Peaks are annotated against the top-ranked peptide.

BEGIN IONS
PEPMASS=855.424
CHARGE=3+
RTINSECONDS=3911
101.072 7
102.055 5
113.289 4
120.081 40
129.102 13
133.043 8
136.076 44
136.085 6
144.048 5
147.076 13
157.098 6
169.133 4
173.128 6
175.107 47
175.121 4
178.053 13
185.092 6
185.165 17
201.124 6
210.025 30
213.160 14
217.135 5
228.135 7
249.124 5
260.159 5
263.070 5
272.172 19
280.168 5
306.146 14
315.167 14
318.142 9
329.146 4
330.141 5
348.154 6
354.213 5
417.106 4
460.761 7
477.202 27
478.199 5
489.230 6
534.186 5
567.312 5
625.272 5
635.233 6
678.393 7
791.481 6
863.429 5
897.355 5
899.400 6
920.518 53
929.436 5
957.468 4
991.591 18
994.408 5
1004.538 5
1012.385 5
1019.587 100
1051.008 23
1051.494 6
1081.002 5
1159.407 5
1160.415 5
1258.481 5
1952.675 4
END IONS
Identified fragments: y2 +VG (175.11), b4 (354.21), b7 +PLN (678.39), b8 +L (791.48), b9 +E (920.52), b9^2 (460.76), b10 +V (1019.59), y2-18 (157.10), b20-17^2 (1081.00), a10 (991.59), int PS (185.09), int VI-28 (185.17), int VI (213.16), int LN (228.14), int FT (249.12), int DM[Oxidation] (263.07), int FTG (306.15), int PSY-18 (330.14), int PSY (348.15), int PLNLE (567.31), Imm-E (102.06), Imm-F (120.08), Imm-Y (136.08)
Peptide candidates:
  KGPAPLNLEVPSYEFTGDDM[Oxidation]VIVG	0.90
PTMs: oxidation on M20; Chemical formula: C115H178N26O38S; Backbone bonds with an ion: 6 of 23; From protein: Cytochrome b-c1 complex subunit Rieske, mitochondrial (UQCRFS1, A0ABI7W692); Location: 251-274; Precursor neutral mass: 2563.250 Da; Order not fixed by the main ion series: K1-A4, P5-N7, P11-I22, V23-G24

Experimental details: Taxon: Felis catus. Kidney amyloid fibrils extracted by collagenase digestion, Tris-EDTA homogenisation and water extraction; urea/DTT solubilised, alkylated, trypsin digested, C18 cleanup; nanoLC C18 70 min gradient, Q Exactive positive mode, top-10 HCD DDA. Recorded for this sample: strain: domestic short hair; material: kidney; health: AA amyloidosis with renal failure; setting: animal shelter. Peptides were produced with trypsin as the protease. The spectra come from Q Exactive, and fragmentation was by HCD.